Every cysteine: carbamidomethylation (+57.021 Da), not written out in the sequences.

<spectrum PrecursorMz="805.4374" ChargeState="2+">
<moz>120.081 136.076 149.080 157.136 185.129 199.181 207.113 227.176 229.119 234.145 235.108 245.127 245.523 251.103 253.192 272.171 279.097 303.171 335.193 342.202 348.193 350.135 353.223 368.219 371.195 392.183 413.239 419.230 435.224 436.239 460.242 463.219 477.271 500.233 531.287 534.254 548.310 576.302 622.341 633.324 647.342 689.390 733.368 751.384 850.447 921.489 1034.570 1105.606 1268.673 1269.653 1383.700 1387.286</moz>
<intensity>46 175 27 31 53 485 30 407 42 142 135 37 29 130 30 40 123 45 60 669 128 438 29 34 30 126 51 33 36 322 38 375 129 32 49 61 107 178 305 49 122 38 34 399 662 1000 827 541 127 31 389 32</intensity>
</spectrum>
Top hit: LLDYALAVESVTTSK [confident]
Modifications: none
Error: -0.5 ppm
From protein: ATP citrate synthase (BJF96_g365, A0A2J8D2Y1)
Precursor neutral mass: 1608.860 Da
Order taken from the database: S10-V11, S14-K15
Assigned peaks: {"y2+": 234.145, "y3+": 335.193, "y4+": 436.239, "y6+": 622.341, "y7+": 751.384, "y8+": 850.447, "y9+": 921.489, "y10+": 1034.570, "y11+": 1105.606, "y12+": 1268.673, "y13+": 1383.700, "b2+": 227.176, "b3+": 342.202, "b5+": 576.302, "b6+": 689.390, "y7-H2O+": 733.368, "a2+": 199.181, "a5+": 548.310, "AL internal": 185.129, "YA-CO internal": 207.113, "LD internal": 229.119, "YA internal": 235.108, "DY-CO internal": 251.103, "DY internal": 279.097, "YAL internal": 348.193, "DYA internal": 350.135, "LDY internal": 392.183, "LAVE internal": 413.239, "YALA internal": 419.230, "LDYA internal": 463.219, "imm(Y)": 136.076}

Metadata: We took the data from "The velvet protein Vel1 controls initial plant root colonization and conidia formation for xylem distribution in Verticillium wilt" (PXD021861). This sample is of Verticillium dahliae JR2 origin. The study characterises the four velvet proteins of the plant-pathogenic fungus Verticillium dahliae (Vel1, Vel2, Vel3, Vos1) in development, secondary metabolism and tomato infection. For the proteomics part, GFP-tagged velvet proteins were affinity-purified from vegetative mycelium with GFP-Trap beads and compared with free GFP and wild-type controls to find interaction partners. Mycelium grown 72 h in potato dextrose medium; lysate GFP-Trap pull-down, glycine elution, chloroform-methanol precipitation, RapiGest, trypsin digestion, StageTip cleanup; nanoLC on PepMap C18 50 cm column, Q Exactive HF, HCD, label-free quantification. Sample conditions: strain: JR2; material: mycelium; medium: potato dextrose medium; time: 72 h growth; extract: GFP-Trap affinity pull-down. For digestion, trypsin was used. The data come from Q Exactive HF. The peak lists were processed by MaxQuant, which moves fragments of known charge to their 1+ m/z.